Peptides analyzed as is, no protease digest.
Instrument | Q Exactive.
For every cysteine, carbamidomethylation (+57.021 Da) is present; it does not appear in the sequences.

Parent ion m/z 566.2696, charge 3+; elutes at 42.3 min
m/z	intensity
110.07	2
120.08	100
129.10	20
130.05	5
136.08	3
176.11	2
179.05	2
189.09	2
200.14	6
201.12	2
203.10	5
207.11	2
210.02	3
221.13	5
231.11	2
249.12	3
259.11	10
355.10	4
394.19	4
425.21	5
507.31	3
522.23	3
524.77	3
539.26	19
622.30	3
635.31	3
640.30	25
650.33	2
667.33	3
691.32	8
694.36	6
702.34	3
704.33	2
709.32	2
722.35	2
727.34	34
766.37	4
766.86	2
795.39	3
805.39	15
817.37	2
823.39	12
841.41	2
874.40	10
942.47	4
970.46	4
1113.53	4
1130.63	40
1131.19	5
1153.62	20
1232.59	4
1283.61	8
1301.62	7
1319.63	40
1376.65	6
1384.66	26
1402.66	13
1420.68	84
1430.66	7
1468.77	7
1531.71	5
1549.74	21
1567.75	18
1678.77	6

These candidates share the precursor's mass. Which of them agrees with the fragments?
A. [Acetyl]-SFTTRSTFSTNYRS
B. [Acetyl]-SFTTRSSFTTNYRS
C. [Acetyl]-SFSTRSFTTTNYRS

A
Matched b and y ion counts: 13 for A, 9 for B and 8 for C.

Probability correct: 0.99
Assignments: 120.08 (F immonium); 130.05 (b1); 136.08 (Y immonium); 189.09 (int. ST); 203.10 (int. TT); 249.12 (a2); 259.11 (b2-H2O); 425.21 (y3); 522.23 (y4-NH3); 539.26 (y4); 622.30 (y5-H2O); 635.31 (b5); 640.30 (y5); 694.36 (a6); 702.34 (y12-NH3++); 704.33 (b6-H2O); 709.32 (y6-H2O); 722.35 (b6); 727.34 (y6); 805.39 (b7-H2O); 823.39 (b7); 874.40 (y7); 942.47 (a8); 970.46 (b8); 1301.62 (y11-H2O); 1319.63 (y11); 1402.66 (y12-H2O); 1420.68 (y12); 1549.74 (y13-H2O); 1567.75 (y13)